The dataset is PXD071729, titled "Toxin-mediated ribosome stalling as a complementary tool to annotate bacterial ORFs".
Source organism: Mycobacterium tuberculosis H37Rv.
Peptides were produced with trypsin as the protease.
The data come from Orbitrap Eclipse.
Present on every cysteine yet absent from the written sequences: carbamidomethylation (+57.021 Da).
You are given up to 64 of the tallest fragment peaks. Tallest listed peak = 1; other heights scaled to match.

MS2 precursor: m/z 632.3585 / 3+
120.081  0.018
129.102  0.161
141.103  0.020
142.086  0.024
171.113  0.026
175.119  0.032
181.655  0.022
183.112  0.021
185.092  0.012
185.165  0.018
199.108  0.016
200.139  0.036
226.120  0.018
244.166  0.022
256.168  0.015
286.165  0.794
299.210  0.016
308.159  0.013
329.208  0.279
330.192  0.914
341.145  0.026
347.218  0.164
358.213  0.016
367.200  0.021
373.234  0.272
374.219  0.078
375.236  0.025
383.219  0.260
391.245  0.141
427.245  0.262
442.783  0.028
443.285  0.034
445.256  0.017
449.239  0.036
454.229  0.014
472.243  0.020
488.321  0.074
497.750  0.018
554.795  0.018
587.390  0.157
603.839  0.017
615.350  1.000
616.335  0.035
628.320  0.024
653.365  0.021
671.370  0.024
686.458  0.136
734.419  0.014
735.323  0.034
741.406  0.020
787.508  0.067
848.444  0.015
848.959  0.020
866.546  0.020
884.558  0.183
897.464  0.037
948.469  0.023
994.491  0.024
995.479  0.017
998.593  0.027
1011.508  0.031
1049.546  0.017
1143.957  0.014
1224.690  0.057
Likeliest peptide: AKVEKDPENPTVVLTVR - 99%
Mods: none
Chemical formula: C83H143N23O27
Calculated mass: 1894.0524 Da
Backbone bonds with an ion: 12 of 16
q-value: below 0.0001
From protein: DNA-binding response regulator MtrA (mtrA, P9WGM7)
Position in protein: 203-219
Organism: Mycobacterium tuberculosis
Precursor neutral mass: 1894.054 Da
Residues the ladder does not order: A1-K2, K5-D6, P7-E8, T15-V16
Fragment assignments:
141.103	b3-H2O^2
175.119	y1
183.112	b2-NH3
200.139	b2
299.210	b3
358.213	y3-NH3
375.236	y3
442.783	y8^2
449.239	b8^2
488.321	y4
497.750	b9-NH3^2
554.795	b10^2
587.390	y5
603.839	y11-H2O^2
653.365	b6-H2O
671.370	b6
686.458	y6
734.419	y13^2
787.508	y7
866.546	y8-H2O
884.558	y8
897.464	b8
994.491	b9-NH3
998.593	y9
1011.508	b9
1224.690	y11